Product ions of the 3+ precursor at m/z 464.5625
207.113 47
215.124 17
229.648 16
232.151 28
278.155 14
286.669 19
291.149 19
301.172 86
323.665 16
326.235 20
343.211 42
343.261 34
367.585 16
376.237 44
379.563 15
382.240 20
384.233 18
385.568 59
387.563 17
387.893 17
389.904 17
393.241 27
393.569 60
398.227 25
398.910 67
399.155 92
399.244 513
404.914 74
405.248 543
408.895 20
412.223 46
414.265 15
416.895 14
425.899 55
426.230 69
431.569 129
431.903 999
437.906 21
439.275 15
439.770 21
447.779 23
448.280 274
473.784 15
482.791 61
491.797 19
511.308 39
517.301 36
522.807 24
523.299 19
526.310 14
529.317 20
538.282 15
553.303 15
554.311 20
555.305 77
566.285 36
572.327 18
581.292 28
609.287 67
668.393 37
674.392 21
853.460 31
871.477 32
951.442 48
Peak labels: {"431.90": "precursor-H3PO4+++", "448.28": "y7++", "555.31": "y4-NH3", "609.29": "b5-H3PO4", "482.79": "y8-H3PO4++", "951.44": "b8-H3PO4", "343.21": "y5++", "668.39": "y5-NH3", "343.26": "y2", "232.15": "b2-H3PO4", "439.77": "y7-NH3++", "408.90": "y9+++", "326.24": "y2-NH3", "286.67": "y4++", "572.33": "y4", "229.65": "y3++", "553.30": "int PLLND", "439.28": "y7-H2O++", "278.16": "y4-NH3++"}
Peptide candidates:
1) S[+79.9663]R[+6.0201]S[+79.9663]PLLNDR[+6.0201]R[+6.0201], 0.99
Mods: phosphorylation on S1, a heavy SILAC label on R2, phosphorylation on S3, a heavy SILAC label on R9 and a heavy SILAC label on R10 | Calculated monoisotopic mass: 1390.6618 Da | Precursor mass error: +2.8 ppm | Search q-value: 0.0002 | Taxon: Homo sapiens | Neutral mass: 1390.666 Da | Order not fixed by the main ion series: R2-S3, P4-L5

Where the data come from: The specimen is from Homo sapiens. Experimental condition: strain: Jurkat (CD22BBz CAR clone) co-incubated with NALM6; material: cells; time: 15 min co-incubation; extract: phosphopeptides (TiO2 and Fe-NTA enrichment); fraction: high pH fraction 11. The protease here was trypsin. Recorded with HCD fragmentation (instrument: Q Exactive HF-X).